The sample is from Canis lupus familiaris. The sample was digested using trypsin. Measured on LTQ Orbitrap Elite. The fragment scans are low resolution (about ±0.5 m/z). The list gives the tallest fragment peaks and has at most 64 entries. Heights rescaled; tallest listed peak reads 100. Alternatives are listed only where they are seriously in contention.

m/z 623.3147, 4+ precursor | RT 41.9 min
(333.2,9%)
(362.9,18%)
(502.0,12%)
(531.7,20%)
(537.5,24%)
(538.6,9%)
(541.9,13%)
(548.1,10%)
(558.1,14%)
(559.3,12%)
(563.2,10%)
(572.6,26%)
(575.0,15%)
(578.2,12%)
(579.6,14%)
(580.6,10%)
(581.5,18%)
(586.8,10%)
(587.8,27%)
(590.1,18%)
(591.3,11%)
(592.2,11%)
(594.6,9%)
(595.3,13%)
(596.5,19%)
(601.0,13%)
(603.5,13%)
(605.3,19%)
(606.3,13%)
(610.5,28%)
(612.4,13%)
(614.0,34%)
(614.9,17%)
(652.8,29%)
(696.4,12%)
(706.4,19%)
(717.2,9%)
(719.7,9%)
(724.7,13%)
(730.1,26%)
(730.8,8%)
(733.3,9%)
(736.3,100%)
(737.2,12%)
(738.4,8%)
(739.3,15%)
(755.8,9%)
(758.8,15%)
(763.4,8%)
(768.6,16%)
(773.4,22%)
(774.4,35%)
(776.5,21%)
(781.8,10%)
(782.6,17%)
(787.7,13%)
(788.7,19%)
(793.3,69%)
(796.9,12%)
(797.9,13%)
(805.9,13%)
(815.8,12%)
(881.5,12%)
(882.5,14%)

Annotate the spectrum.
736.3 (y19+++) | 793.3 (y21+++) | 774.4 (y20+++) | 596.5 (y5) | 881.5 (b8)

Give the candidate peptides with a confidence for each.
IGNPLDRDTNHGPQNHQAHLQK
Confidence: 0.85
Next best: something else - 0.15

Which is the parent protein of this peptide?
10-formyltetrahydrofolate dehydrogenase (A0A8C0MTK8), residues 757 to 778; it is shared, with other genes numbering 8.

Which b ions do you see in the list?
b8.

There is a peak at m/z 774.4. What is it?
That peak, m/z 774.4, is y20+++: the last 20 residues (NPLDRDTNHGPQNHQAHLQK), charge 3+.

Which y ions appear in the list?
y5, y19, y20 and y21.